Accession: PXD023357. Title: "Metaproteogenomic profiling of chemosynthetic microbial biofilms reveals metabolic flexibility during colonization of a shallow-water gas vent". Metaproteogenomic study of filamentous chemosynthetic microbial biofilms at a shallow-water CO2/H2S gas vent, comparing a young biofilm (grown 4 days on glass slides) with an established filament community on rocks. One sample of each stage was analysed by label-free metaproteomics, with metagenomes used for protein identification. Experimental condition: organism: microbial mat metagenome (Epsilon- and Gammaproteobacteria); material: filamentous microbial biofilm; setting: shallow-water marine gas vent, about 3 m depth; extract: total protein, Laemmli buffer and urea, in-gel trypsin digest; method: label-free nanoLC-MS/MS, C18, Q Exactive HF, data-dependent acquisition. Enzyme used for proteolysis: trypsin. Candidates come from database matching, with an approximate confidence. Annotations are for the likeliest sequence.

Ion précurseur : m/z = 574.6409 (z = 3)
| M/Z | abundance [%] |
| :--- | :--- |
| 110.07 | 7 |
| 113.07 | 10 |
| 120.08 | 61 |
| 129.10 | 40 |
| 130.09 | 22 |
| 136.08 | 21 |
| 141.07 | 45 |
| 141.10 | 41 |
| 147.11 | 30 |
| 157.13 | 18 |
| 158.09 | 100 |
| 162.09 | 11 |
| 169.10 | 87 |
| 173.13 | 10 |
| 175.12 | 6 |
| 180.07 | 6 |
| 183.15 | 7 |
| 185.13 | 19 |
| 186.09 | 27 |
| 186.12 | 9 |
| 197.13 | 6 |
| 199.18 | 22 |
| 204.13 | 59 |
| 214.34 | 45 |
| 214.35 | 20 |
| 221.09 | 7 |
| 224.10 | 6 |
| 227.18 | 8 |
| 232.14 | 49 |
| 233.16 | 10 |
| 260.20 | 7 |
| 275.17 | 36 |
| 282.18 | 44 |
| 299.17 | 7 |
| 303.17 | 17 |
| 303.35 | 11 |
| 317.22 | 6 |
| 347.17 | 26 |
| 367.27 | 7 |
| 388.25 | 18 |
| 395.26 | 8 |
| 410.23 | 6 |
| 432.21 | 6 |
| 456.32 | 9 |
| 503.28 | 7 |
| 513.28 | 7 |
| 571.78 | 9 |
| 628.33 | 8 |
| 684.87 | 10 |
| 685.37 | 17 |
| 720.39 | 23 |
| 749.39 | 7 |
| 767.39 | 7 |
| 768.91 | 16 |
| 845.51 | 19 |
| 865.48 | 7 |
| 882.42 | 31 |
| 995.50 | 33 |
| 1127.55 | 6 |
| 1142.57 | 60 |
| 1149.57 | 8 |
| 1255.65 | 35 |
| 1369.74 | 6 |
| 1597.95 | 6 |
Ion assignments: 147.11: y1, 204.13: y2, 317.22: y3, 388.25: y4, 503.28: y5, 767.39: y7, 882.42: y8, 995.50: y9, 1142.57: y10, 571.78: y10 2+, 1255.65: y11, 628.33: y11 2+, 684.87: y12 2+, 720.39: y13 2+, 768.91: y14 2+, 186.09: b2, 129.10: y1-H2O, 130.09: y1-NH3, 186.12: y2-H2O, 158.09: a2, 141.10: internal AP-CO, 157.13: internal AI-CO, 169.10: internal AP, 185.13: internal AI, 199.18: internal II-CO, 227.18: internal II, 282.18: internal PAI, 395.26: internal PAII, 120.08: immonium F
Likeliest peptide: NAPAIIFIDEIDAIGK with a sodium ion in place of a proton (+21.982 Da); the site is not settled (highly likely)
Measured neutral mass: 1720.901 Da